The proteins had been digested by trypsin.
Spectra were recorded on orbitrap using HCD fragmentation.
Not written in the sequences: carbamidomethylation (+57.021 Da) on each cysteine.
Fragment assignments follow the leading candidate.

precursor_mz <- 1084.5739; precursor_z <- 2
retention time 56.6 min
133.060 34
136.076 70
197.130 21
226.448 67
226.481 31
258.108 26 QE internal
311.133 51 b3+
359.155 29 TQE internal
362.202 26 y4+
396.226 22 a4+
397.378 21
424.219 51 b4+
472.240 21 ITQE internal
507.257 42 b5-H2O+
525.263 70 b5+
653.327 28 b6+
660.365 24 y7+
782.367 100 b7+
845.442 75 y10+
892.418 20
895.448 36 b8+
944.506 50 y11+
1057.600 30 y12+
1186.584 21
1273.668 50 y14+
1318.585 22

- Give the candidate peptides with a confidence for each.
    [-17.0265]-QAQITQEISEIVGGANALAGSK (confidence 90%)

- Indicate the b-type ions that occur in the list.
  b3, b4, b5, b6, b7 and b8.

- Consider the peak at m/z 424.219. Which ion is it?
  The peak at m/z 424.219 is b4+: the first 4 residues (QAQI), charge 1+.

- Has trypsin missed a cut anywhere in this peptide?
  No missed sites.

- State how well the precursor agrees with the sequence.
  Error +9.8 ppm vs. calculated m/z 1084.5633.